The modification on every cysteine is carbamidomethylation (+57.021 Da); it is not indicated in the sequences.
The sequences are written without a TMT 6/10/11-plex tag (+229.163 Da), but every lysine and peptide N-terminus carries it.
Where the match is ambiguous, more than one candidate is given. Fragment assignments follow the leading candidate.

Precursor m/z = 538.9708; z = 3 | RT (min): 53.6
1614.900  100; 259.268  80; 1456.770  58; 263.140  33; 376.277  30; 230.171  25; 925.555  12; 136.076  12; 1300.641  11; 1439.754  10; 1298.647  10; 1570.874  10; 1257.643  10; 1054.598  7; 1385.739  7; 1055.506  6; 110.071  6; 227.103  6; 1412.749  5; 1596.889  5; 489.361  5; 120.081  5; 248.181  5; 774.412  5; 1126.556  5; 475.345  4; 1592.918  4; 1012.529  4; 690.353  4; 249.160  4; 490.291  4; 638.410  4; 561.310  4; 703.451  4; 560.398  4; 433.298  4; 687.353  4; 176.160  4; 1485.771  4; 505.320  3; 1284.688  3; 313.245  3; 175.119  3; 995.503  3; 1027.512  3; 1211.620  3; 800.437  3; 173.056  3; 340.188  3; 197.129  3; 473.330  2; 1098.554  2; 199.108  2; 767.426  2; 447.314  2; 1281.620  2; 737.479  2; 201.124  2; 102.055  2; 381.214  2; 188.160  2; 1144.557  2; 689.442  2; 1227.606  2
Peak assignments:
| m/z | ion |
|---|---|
| 376.277 | y1 +K |
| 489.361 | y2 +I |
| 560.398 | y3 +A |
| 925.555 | y6 +TIE(+21.98) |
| 1054.598 | y7 +E |
| 1284.688 | y9 +TE |
| 561.310 | b3 +TTE |
| 690.353 | b4 +E |
| 1055.506 | b7 +TIE(+21.98) |
| 1126.556 | b8 +A |
| 1027.512 | a7 |
| 1098.554 | a8 |
| 1614.900 | precursor |
| 102.055 | imm(E) |
| 230.171 | intact tag |
Sequence: TTEETIEAIK and a sodium ion in place of a proton (+21.982 Da), position not fixed by the fragments
Reliability: tentative
Neutral mass: 1613.891 Da

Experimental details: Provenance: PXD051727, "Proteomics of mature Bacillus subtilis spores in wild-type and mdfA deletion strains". The sample derives from Bacillus subtilis PY79. The peptides come from proteins digested with trypsin. Data acquired on Orbitrap Fusion.